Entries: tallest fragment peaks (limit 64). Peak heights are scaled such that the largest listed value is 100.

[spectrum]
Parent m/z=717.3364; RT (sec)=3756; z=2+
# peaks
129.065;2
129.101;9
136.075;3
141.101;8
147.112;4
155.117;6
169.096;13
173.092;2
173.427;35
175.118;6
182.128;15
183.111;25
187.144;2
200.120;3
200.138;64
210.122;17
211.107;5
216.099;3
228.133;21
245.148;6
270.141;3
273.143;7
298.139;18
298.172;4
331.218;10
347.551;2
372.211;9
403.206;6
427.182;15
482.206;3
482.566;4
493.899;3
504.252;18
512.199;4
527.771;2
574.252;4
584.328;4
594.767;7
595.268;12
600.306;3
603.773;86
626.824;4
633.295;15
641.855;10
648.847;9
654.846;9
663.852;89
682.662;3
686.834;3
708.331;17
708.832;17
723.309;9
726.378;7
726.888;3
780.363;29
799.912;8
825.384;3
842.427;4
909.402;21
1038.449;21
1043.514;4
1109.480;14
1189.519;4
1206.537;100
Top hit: QVPAEEFETNNR
Confidence: 99%
PTMs: none | Chemical formula: C60H92N18O23 | Monoisotopic mass: 1432.6583 Da | Share of listed intensity explained: 60% | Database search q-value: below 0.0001 | Order not fixed by the main ion series: Q1-V2
Marked peaks: internal-PA-28 (141.101), internal-PA (169.096), y1 (175.118), a2 (200.138), b2-18 (210.122), b2-17 (211.107), internal-TN (216.099), b2 (228.133), internal-PAE (298.139), y3 (403.206), internal-PAEE (427.182), y4 (504.252), internal-PAEEF (574.252), y10-18^2 (594.767), y10^2 (603.773), y5 (633.295), p-18^2 (708.331), p-18^2 13C (708.832), y6 (780.363), y7 (909.402), y8 (1038.449), y9 (1109.480), y10-17 (1189.519), y10 (1206.537)

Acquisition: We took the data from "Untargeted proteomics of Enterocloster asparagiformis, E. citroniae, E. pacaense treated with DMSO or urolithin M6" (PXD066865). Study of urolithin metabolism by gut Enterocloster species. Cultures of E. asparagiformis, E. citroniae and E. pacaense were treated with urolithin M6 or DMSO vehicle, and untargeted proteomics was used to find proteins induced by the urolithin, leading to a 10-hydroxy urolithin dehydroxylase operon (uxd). Sample conditions: material: cell lysate; treatment: vehicle (DMSO); time: 4 h. The protease here was trypsin. Acquisition was done on Orbitrap Fusion.